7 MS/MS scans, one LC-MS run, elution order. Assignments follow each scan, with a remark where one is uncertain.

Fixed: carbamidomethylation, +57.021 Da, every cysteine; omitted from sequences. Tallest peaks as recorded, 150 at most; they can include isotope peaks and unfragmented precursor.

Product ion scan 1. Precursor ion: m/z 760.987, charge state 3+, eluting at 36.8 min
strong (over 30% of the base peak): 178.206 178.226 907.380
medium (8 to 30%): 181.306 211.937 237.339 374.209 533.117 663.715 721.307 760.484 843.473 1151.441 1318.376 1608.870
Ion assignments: y7 = 721.31; y9 = 907.38; y11 = 1151.44
Assignment: K[+114.0429]GDVEGSQSQDEGEGSGESER
ID confidence: 0.60
Next best: anything else, 0.40

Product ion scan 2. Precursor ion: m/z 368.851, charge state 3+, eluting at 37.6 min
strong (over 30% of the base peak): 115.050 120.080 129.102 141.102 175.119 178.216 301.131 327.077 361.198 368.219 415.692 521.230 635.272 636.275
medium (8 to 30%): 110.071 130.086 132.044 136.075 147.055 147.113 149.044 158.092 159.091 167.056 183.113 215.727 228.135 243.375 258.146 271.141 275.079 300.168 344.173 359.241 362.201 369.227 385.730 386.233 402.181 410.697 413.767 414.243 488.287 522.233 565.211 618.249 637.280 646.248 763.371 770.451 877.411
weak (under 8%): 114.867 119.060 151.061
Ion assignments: y1 = 175.12; y2 = 361.20; y3 = 521.23; y4 = 635.27; y5 = 877.41; b2 = 228.14; y1-NH3 = 158.09; y2-NH3 = 344.17; y4-NH3 = 618.25; imm W = 159.09; y2 isotope = 362.20; y3 isotope = 522.23; y4 isotope = 636.28; y4 2nd isotope = 637.28
Assignment: INK[+114.0429]NCWR
ID confidence: 0.99
Next best: none
Formula: C46H73N17O13S; Cleavages seen: 5 of 6; From protein: RNA-splicing ligase RtcB homolog (RTCB, Q9Y3I0); Position in protein: 15-21; Protein's organism: Homo sapiens; Order not fixed by the main ion series: I1-N2

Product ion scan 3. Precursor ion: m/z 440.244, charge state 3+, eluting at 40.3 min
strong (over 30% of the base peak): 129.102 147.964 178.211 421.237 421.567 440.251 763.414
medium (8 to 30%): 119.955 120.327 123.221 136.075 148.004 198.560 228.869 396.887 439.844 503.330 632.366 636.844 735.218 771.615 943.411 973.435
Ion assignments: y4 = 503.33; y5 = 632.37; y6 = 763.41
Assignment: K[+114.0429]AEIMESIKR
ID confidence: 0.90
Next best: none
Formula: C55H99N17O18S; Cleavages seen: 3 of 9; From protein: Structural maintenance of chromosomes protein 1A (SMC1A, Q14683); Position in protein: 500-509; Protein's organism: Homo sapiens; Order not fixed by the main ion series: K1-I4, S7-R10

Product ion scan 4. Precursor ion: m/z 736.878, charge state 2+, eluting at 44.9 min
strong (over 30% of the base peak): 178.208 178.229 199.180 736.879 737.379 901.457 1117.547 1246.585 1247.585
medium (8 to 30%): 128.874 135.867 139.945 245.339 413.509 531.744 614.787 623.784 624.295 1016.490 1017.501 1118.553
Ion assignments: y6 = 901.46; y7 = 1016.49; y8 = 1117.55; y9 = 1246.59; y9++ = 623.78; y9-H2O++ = 614.79; a2 = 199.18; precursor++ = 736.88; precursor++ isotope = 737.38; y7 isotope = 1017.50; y8 isotope = 1118.55; y9 isotope = 1247.59
Assignment: IIETDFEK[+114.0429]AHR
ID confidence: 0.90
Next best: none
Formula: C64H101N19O21; Cleavages seen: 4 of 10; From protein: Zinc transporter ZIP3 (SLC39A3, Q9BRY0); Position in protein: 29-39; Protein's organism: Homo sapiens; Order not fixed by the main ion series: F6-R11

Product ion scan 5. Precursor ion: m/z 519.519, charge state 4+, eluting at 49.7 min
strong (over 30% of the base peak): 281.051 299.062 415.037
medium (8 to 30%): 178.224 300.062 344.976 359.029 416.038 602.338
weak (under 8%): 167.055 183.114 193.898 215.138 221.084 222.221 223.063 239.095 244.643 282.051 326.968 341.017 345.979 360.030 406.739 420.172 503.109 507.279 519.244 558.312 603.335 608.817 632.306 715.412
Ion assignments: y4 = 602.34; y5 = 715.41; y6++ = 406.74; y9++ = 507.28; b12++ = 632.31
Assignment: LNEAKEEFTSGGPLGQK[+114.0429]R
ID confidence: 0.60
Next best: anything else, 0.40

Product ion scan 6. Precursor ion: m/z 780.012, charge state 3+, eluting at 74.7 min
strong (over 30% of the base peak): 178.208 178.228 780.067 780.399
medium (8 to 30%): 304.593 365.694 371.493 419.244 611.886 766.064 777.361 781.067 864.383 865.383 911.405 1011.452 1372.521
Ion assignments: y3 = 419.24; y6 = 777.36; y7 = 864.38; y8 = 1011.45; y15++ = 911.41; y7 isotope = 865.38
Assignment: [-17.0265]-QYK[+114.0429]EAIHDMNFSNEDMIR
ID confidence: 0.90
Next best: none
Formula: C99H148N28O34S2; Cleavages seen: 5 of 17; From protein: Transcription elongation factor A protein-like 2 (TCEAL2, Q9H3H9); Position in protein: 152-169; Protein's organism: Homo sapiens; Order not fixed by the main ion series: Q1-K3, E4-N10, N13-D15, M16-R18

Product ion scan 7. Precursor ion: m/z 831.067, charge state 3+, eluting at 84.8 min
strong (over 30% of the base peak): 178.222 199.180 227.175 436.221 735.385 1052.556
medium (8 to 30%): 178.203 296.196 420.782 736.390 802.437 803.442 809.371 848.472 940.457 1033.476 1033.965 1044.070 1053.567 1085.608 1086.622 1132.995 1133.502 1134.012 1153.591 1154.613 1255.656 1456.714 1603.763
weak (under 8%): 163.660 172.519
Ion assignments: y4 = 436.22; y6 = 735.39; y7 = 848.47; y9 = 1052.56; y10 = 1153.59; y13 = 1456.71; y14 = 1603.76; y20++ = 1133.00; b2 = 227.18; a2 = 199.18; y6 isotope = 736.39; y9 isotope = 1053.57; y20++ isotope = 1133.50; y20++ 2nd isotope = 1134.01
Assignment: LLAEMDSQFDSTTGFLGK[+114.0429]TMGK
ID confidence: 0.90
Next best: none
Formula: C107H171N27O37S2; Cleavages seen: 8 of 21; From protein: BET1 homolog (BET1, O15155); Position in protein: 63-84; Protein's organism: Homo sapiens; Order not fixed by the main ion series: A3-Q8, D10-T12, G14-F15, G17-K18, T19-K22

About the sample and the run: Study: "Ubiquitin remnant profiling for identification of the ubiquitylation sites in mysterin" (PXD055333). The sample analysed here came from Homo sapiens. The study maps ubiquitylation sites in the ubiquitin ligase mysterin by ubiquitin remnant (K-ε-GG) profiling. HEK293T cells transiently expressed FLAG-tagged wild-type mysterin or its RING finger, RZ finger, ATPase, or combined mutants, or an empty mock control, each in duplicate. Conditions of this sample: strain: HEK293T; material: cells; extract: K-ε-GG ubiquitin remnant peptide enrichment. The protein sample was treated with trypsin for digestion. For these measurements the instrument was Orbitrap Fusion Lumos and fragmentation was done by HCD.